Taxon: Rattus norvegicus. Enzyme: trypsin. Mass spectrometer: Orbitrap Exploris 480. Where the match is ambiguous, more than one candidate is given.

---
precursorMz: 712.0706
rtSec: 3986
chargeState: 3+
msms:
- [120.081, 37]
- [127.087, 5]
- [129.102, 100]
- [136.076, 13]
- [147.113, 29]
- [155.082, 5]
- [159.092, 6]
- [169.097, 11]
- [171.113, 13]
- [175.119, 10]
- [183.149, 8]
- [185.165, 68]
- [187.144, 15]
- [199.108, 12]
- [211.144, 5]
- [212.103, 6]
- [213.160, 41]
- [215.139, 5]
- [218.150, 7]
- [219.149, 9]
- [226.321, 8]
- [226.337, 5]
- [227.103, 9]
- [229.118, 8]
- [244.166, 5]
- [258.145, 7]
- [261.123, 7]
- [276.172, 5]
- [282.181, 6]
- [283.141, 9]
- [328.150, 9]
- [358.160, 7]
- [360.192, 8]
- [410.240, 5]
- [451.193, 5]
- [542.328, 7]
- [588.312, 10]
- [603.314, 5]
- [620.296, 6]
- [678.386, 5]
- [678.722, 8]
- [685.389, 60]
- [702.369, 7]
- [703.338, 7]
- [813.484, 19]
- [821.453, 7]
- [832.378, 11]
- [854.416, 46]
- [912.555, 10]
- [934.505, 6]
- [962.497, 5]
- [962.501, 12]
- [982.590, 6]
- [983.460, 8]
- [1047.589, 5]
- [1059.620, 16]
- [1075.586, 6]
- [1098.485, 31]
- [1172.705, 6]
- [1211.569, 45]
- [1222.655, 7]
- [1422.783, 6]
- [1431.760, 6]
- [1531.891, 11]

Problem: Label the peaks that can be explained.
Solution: 147.113 y1 +K; 685.389 y6; 813.484 y7 +K; 912.555 y8 +V; 1059.620 y9 +F; 1172.705 y10 +I; 1531.891 y13 +PYV; 678.386 y17³⁺; 199.108 b2 +TP; 328.150 b3 +E; 603.314 b5 +FK; 962.497 b8 +PYV; 1075.586 b9 +I; 1222.655 b10 +F; 129.102 y1-H2O; 258.145 y2-H2O; 171.113 a2; 934.505 a8; 1047.589 a9; 282.181 int(PAI); 360.192 int(PYV); 410.240 int(PAIQ); 120.081 imm F; 136.076 imm Y; 678.722 y17³⁺ M+1

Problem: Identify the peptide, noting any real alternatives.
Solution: TPEFKPYVIFVKPAIQEK - 0.99